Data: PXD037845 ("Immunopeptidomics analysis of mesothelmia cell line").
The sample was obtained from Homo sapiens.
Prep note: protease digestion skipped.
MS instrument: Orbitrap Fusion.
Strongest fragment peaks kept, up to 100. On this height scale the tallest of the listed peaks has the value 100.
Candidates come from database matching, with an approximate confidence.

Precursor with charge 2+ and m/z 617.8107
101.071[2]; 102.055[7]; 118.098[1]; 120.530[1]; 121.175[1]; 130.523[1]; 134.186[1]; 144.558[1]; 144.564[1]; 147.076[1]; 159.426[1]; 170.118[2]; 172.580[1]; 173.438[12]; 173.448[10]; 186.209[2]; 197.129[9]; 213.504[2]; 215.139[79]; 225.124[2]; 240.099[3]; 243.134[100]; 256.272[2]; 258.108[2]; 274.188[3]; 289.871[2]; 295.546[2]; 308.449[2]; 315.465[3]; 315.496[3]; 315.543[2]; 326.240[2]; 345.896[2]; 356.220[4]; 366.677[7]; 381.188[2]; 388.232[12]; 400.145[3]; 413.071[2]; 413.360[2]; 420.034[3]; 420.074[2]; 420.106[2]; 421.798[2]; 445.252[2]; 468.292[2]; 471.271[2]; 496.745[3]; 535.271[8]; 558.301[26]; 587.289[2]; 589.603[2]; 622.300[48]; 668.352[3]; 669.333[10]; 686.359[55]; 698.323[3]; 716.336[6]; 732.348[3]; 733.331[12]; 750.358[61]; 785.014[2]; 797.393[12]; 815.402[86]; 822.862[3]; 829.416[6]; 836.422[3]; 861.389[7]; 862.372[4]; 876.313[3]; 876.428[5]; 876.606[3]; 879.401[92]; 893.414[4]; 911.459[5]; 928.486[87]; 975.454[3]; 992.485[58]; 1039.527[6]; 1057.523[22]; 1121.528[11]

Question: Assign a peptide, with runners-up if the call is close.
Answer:
1. LEIEQSM[Oxidation]NRV (prob. 0.99)

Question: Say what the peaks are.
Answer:
- y2, 274.188
- y3, 388.232
- y4, 535.271
- y5, 622.300
- y6, 750.358
- y7, 879.401
- y8, 992.485
- y8^2+, 496.745
- y9, 1121.528
- b2, 243.134
- b3, 356.220
- y4-CH4SO, 471.271
- y5-CH4SO, 558.301
- y6-CH4SO, 686.359
- y6-H2O, 732.348
- y6-NH3, 733.331
- y6-H2O^2+, 366.677
- y7-CH4SO, 815.402
- y7-H2O, 861.389
- y7-NH3, 862.372
- y8-CH4SO, 928.486
- y8-NH3, 975.454
- y9-CH4SO, 1057.523
- b2-H2O, 225.124
- a2, 215.139
- int. EQ-H2O, 240.099
- int. EQ, 258.108
- immonium Q, 101.071
- immonium E, 102.055

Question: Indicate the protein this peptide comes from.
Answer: Protein fem-1 homolog B (FEM1B, Q9UK73), residues 416 to 425.